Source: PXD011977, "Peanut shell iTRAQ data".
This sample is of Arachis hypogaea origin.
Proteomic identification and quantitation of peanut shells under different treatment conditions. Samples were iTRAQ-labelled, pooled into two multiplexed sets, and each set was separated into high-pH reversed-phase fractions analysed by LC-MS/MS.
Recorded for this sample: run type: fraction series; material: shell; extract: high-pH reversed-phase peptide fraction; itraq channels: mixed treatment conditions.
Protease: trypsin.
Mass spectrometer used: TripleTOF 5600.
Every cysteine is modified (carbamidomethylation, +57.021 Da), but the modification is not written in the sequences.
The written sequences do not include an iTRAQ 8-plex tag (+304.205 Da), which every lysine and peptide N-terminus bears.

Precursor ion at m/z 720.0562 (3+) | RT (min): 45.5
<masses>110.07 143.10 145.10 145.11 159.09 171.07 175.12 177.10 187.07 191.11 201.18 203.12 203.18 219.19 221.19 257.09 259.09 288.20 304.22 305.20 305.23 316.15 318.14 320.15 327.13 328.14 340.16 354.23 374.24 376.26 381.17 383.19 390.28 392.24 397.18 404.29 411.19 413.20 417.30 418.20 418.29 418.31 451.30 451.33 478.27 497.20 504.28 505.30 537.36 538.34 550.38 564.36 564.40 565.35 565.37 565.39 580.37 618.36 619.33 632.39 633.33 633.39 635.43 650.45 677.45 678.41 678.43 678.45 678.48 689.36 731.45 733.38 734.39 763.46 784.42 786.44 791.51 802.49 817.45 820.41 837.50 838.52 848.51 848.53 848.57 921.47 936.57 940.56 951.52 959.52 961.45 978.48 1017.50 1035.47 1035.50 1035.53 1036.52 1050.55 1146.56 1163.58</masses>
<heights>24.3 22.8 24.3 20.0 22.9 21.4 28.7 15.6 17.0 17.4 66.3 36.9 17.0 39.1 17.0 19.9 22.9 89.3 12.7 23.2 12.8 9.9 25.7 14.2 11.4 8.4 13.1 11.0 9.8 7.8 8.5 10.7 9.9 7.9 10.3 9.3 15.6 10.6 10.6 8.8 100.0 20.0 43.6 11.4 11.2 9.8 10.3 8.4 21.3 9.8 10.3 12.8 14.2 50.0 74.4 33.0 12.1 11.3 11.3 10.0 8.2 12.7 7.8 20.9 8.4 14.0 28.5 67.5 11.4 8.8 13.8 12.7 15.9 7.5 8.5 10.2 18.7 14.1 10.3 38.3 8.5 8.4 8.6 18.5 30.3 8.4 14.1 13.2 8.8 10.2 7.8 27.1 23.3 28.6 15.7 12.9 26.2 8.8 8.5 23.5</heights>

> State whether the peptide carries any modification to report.
No reportable modification.

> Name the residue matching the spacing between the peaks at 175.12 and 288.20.
The residue mass of leucine or isoleucine (L/I) is 113.08, which matches the gap of 113.08.

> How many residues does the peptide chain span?
17 residues.

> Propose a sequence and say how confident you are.
LFIIGFQGGTSTQTDLR, near certain

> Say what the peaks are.
175.12 [y1], 288.20 [y2], 504.28 [y4], 733.38 [y6], 820.41 [y7], 921.47 [y8], 978.48 [y9], 1035.50 [y10], 1163.58 [y11], 418.29 [b1], 565.37 [b2], 678.45 [b3], 848.57 [b5], 961.45 [y9-NH3], 1017.50 [y10-H2O], 1146.56 [y11-NH3], 537.36 [a2], 650.45 [a3], 374.24 [internal FII]